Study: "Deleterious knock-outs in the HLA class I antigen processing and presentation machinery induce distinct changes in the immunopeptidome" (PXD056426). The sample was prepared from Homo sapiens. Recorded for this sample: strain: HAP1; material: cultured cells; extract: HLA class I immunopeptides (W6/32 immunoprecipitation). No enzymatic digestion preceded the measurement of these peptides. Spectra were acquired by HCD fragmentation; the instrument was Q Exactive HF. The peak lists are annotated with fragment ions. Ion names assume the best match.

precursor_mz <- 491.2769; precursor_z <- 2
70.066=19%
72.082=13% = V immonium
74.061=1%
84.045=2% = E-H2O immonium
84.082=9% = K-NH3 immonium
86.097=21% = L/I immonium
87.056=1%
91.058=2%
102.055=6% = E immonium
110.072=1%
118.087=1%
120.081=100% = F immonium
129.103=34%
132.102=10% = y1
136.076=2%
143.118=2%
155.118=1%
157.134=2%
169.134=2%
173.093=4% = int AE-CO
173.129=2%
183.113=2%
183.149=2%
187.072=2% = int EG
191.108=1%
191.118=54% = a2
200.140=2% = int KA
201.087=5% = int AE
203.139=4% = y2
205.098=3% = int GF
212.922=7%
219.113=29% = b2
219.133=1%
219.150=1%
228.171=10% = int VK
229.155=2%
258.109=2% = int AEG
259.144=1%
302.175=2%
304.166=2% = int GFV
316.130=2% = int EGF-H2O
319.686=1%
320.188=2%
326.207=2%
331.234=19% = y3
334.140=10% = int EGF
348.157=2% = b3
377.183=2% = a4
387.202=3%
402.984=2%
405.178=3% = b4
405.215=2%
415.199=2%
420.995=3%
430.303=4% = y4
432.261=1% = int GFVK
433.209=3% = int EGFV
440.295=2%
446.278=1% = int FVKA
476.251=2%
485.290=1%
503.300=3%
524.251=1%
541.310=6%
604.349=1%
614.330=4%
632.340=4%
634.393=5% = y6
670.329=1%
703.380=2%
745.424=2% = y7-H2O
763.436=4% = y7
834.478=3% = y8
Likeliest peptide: FAEGFVKAL [confident]
PTMs: none
Elemental formula: C48H72N10O12
Theoretical neutral mass: 980.5331 Da
Mass error: +6.2 ppm
Organism: Homo sapiens
Stretches of unproven order: none